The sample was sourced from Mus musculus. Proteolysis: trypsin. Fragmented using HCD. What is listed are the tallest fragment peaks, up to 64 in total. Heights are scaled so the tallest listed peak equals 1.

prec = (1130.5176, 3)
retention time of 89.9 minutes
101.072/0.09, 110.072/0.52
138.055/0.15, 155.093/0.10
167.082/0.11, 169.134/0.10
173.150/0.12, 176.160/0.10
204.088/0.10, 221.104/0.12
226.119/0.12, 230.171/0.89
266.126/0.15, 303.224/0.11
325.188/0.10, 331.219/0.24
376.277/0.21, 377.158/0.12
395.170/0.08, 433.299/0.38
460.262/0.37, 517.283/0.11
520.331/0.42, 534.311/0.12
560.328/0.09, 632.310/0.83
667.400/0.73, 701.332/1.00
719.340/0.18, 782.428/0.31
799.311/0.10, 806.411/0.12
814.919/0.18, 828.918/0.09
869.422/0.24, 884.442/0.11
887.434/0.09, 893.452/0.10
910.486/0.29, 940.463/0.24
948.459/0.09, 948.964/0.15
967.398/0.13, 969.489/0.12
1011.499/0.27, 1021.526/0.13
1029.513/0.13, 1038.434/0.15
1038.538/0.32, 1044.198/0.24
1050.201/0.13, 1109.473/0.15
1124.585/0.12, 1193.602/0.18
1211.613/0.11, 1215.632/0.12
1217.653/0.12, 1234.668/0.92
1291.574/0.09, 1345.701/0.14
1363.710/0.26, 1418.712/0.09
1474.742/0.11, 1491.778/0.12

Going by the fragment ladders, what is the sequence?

Precursor at m/z 1130.5176 and 3+, hence neutral mass 3388.531 Da.

y series (read from the C-terminus; start 19.018, water plus a proton):
y1 376.277: +357.259 = K(+229.16)
y2 433.299: +57.022 = G
y3 520.331: +87.032 = S
y4 667.400: +147.069 = F
y5 782.428: +115.028 = D
y6 910.486: +128.058 = Q
y7 1038.538: +128.052 = Q
y9 1234.668: +196.130 = tentatively P + V, order unknown
y10 1363.710: +129.042 = E
y11 1491.778: +128.068 = Q
Intact peptide (MH+) less the final y ion: 1897.76 = a gap, left open

b ions: N-terminus first, starting mass one proton (1.007):
b1 331.219: +330.212 = T with the terminal +229.16
b2 460.262: +129.043 = E
b3 517.283: +57.021 = G
b4 632.310: +115.027 = D
b5 799.311: +167.001 = S(+79.97)
b7 967.398: +168.087 = tentatively A + P, order unknown
b8 1038.434: +71.036 = A
b9 1109.473: +71.039 = A

The complement of y 1491.778 lies 789.29 from b 1109.473: a gap, left open

Sequence with mass gaps: (tmt)-TEGDS(ph)(168.087 Da)AA(789.29 Da)QE(196.130 Da)QQDFSGK(tmt).

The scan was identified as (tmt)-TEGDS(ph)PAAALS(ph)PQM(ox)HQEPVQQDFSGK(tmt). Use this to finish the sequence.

168.087: PA, 168.090 by calculation
789.29: LS(ph)PQM(ox)H, 789.288 by calculation
196.130: PV, 196.121 by calculation
Total: 3388.509 Da calculated, 3388.531 Da from the precursor.

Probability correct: 0.99
Labelled peaks: 101.072 (immonium Q) | 110.072 (immonium H) | 226.119 (int(PQ)) | 230.171 (whole tag) | 266.126 (int(HQ)) | 303.224 (a1+) | 325.188 (int(PVQ)) | 331.219 (b1+) | 376.277 (y1+) | 377.158 (int(HQE-H2O)) | 395.170 (int(HQE)) | 433.299 (y2+) | 460.262 (b2+) | 517.283 (b3+) | 520.331 (y3+) | 632.310 (b4+) | 667.400 (y4+) | 701.332 (b5-H3PO4+) | 782.428 (y5+) | 799.311 (b5+) | 806.411 (y12-NH3++) | 814.919 (y12++) | 869.422 (b7-H3PO4+) | 893.452 (y6-NH3+) | 910.486 (y6+) | 940.463 (b8-H3PO4+) | 967.398 (b7+) | 1011.499 (b9-H3PO4+) | 1021.526 (y7-NH3+) | 1038.434 (b8+) | 1038.538 (y7+) | 1109.473 (b9+) | 1124.585 (b10-H3PO4+) | 1234.668 (y9+) | 1291.574 (b11-H3PO4+) | 1345.701 (y10-H2O+) | 1363.710 (y10+) | 1474.742 (y11-NH3+) | 1491.778 (y11+)